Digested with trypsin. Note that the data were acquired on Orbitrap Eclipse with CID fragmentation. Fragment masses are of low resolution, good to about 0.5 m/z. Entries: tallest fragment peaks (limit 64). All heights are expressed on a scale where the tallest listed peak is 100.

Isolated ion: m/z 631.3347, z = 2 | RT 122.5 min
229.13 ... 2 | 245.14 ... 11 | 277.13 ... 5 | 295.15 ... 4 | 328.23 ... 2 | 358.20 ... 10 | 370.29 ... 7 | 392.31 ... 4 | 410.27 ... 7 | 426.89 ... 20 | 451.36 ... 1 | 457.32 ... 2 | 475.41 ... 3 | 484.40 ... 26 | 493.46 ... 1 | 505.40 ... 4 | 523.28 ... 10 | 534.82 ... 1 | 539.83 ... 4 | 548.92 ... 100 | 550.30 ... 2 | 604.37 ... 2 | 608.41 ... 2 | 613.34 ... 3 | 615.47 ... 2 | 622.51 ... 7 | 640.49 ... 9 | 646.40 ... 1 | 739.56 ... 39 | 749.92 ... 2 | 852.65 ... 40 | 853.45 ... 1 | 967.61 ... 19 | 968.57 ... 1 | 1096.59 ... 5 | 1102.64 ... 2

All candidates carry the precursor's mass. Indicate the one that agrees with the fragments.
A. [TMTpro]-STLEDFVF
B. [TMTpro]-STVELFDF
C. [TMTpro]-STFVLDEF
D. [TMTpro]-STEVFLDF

C, namely [TMTpro]-STFVLDEF.

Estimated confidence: 99%
Assigned peaks:
| m/z | ion |
|---|---|
| 295.15 | y2 |
| 410.27 | y3 |
| 523.28 | y4 |
| 392.31 | b1 |
| 640.49 | b3 |
| 739.56 | b4 |
| 852.65 | b5 |
| 967.61 | b6 |
| 1096.59 | b7 |
| 277.13 | y2-H2O |
| 505.40 | y4-H2O |
| 604.37 | y5-H2O |
| 475.41 | b2-H2O |
| 968.57 | b6+i |